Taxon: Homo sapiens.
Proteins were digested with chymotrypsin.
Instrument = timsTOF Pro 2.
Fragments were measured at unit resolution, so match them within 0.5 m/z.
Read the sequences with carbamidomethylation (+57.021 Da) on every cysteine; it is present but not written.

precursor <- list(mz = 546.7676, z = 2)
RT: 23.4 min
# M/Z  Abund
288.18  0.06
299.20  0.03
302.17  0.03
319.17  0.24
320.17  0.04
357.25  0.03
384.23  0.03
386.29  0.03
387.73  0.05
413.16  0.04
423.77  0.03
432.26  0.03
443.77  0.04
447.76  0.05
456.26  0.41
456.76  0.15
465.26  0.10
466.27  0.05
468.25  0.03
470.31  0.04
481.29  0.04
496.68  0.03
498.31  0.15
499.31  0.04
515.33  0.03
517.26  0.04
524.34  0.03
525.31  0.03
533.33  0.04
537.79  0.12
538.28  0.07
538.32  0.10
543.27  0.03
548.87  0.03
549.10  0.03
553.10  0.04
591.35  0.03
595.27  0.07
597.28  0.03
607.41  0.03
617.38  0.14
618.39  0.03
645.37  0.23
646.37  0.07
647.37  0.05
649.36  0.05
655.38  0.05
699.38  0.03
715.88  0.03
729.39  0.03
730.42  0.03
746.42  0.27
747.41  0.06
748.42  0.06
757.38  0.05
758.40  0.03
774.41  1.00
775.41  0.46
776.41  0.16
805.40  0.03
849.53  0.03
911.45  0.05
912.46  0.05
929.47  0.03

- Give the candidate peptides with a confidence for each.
  RMPLFEHY
Confidence: almost certain

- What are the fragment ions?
  b2	288.18
y2	319.17
a3	357.25
b7++	456.26
a4	470.31
b4-NH3	481.29
b4	498.31
b4 13C	499.31
p-H2O++	537.79
y4	595.27
a5	617.38
b5	645.37
b5 13C	646.37
a6	746.42
b6-NH3	757.38
b6	774.41
b6 13C	775.41
y6	805.40
b7	911.45

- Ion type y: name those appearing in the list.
  y2, y4 and y6.

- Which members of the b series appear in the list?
  b2, b4, b5, b6 and b7.

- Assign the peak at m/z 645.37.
  At m/z 645.37 the ion is b5, which denotes the first 5 residues (RMPLF), charge 1+.

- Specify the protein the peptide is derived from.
  Cytosol aminopeptidase (LAP3, P28838), residues 431 to 438.